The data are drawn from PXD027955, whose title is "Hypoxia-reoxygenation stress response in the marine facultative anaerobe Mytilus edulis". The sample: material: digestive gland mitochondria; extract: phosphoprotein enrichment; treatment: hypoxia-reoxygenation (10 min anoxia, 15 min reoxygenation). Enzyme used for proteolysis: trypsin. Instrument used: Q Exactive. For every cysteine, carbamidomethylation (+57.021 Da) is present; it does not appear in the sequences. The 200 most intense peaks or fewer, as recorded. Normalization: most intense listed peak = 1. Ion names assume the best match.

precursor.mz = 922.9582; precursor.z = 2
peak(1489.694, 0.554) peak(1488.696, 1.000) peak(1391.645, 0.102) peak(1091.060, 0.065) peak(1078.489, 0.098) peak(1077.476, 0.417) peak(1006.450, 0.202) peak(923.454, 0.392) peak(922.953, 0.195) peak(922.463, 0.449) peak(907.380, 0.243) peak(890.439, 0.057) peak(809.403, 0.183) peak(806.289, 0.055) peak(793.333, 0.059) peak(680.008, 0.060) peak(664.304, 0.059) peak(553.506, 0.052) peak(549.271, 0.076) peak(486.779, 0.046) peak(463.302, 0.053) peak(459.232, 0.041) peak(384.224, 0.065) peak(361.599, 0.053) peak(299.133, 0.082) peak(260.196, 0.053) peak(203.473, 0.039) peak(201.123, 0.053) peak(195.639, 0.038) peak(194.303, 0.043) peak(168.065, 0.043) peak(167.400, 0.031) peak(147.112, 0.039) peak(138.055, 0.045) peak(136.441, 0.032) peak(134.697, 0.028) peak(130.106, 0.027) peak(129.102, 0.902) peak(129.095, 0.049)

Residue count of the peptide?
Its length is 16 residues.

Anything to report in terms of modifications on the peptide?
No modifications to list.

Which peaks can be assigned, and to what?
y1 at 147.11 | y2 at 260.20 | y4 at 549.27 | y6 at 793.33 | y7 at 907.38 | y8 at 1006.45 | y9 at 1077.48 | y12 at 1391.65 | y13 at 1488.70 | y1-H2O at 129.10 | a2 at 201.12 | parent 2+ at 922.95 | int PSN at 299.13 | y1-H2O isotope at 130.11 | parent 2+ isotope at 923.45 | y9 isotope at 1078.49 | y13 isotope at 1489.69

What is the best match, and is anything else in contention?
#1 DLKPSNIAVNEDCELK | confident

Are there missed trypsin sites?
No missed sites.

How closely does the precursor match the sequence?
Compared with the calculated m/z (922.9566), the error amounts to +1.8 ppm.

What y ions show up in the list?
y1, y2, y4, y6, y7, y8, y9, y12 and y13.

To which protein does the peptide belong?
mitogen-activated protein kinase (MEDL_46140, A0A8S3TJ04), residues 151 to 166.